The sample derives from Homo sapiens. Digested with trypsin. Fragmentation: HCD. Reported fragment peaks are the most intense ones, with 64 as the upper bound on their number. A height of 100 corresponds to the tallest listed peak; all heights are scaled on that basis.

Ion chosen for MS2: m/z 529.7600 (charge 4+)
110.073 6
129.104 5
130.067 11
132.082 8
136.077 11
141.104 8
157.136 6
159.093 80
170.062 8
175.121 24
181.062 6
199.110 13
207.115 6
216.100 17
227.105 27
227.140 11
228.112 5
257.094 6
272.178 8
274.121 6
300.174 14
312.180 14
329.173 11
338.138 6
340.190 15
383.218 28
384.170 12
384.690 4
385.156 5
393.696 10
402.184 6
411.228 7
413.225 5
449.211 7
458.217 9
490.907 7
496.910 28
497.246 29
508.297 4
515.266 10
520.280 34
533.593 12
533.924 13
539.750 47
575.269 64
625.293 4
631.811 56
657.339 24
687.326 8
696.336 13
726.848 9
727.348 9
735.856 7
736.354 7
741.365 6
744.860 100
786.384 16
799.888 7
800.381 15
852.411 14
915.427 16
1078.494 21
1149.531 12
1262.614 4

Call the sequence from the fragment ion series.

The precursor ion at m/z 529.7600 carries charge 4+, so its neutral mass is 2115.011 Da.

Starting from water plus a proton (19.018), the y series reads from the C-terminus:
y1 175.121: +156.103 = R
y2 312.180: +137.059 = H
y3 383.218: +71.038 = A
y4 520.280: +137.062 = H
y5 657.339: +137.059 = H
y6 786.384: +129.045 = E
y7 915.427: +129.043 = E
y8 1078.494: +163.067 = Y
y9 1149.531: +71.037 = A
y10 1262.614: +113.083 = L/I
From: last y ion; to: whole peptide (MH+); difference: 853.40 = a gap, left open

b series (read from the N-terminus; start 1.007, a proton):
b ion 227.140: +226.133 = a gap, left open
b ion 413.225: +186.085 = W

From b 413.225, y 1262.614 and the neutral mass: 441.19 = a gap, left open

Partial sequence: <gap 226.133>W<gap 441.19>LAYEEHHAHR. L stands for leucine or isoleucine, which have the same mass.

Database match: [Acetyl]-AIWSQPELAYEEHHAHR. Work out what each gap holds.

[Acetyl]-AI accounts for the 226.133 gap (calc. 226.132).
SQPE accounts for the 441.19 gap (calc. 441.186).
Whole peptide: calculated 2114.992 Da, measured 2115.011.

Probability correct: 0.99
Peak annotations: {"110.07": "immonium H", "136.08": "immonium Y", "159.09": "immonium W", "175.12": "y1", "199.11": "internal PE-CO", "216.10": "internal SQ", "227.11": "internal PE", "227.14": "b2", "272.18": "internal IW-CO", "274.12": "internal WS", "300.17": "internal IW", "312.18": "y2", "329.17": "y5 2+", "340.19": "internal PEL", "383.22": "y3", "384.17": "internal WSQ-H2O", "384.69": "y6-H2O 2+", "393.70": "y6 2+", "402.18": "internal WSQ", "411.23": "internal PELA", "413.23": "b3", "449.21": "y7-H2O 2+", "458.22": "y7 2+", "496.91": "y12 3+", "497.25": "y12 3+ 13C", "515.27": "internal IWSQ", "520.28": "y4", "539.75": "y8 2+", "575.27": "y9 2+", "631.81": "y10 2+", "657.34": "y5", "687.33": "y11-H2O 2+", "696.34": "y11 2+", "735.86": "y12-H2O 2+", "736.35": "y12-NH3 2+", "744.86": "y12 2+", "786.38": "y6", "799.89": "y13-H2O 2+", "800.38": "y13-NH3 2+", "852.41": "y14 2+", "915.43": "y7", "1078.49": "y8", "1149.53": "y9", "1262.61": "y10"}